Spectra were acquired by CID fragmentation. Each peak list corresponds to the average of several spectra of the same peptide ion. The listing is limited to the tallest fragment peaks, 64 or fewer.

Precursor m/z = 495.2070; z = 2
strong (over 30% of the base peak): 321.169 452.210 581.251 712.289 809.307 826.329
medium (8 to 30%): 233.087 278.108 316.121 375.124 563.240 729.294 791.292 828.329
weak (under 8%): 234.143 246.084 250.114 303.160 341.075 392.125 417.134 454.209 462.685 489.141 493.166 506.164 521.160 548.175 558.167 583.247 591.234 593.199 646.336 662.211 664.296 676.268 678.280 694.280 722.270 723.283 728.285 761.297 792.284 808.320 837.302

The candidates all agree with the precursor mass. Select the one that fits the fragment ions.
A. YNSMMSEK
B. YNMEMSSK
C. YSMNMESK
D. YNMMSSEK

YNMEMSSK (B). Number of matched b and y ions: 3 for A, 7 for B, 2 for C and 4 for D.

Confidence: secure, 99%
Fragment ions: {"y2": 234.143, "y3": 321.169, "y4": 452.210, "y5": 581.251, "y6": 712.289, "y7": 826.329, "b2": 278.108, "y3-18": 303.160, "y5-18": 563.240, "y6-18": 694.280, "y7-18": 808.320, "y7-17": 809.307, "b3-17": 392.125, "b4-17": 521.160, "a2": 250.114, "int(NM)": 246.084, "int(NME)": 375.124, "int(NMEM)": 506.164}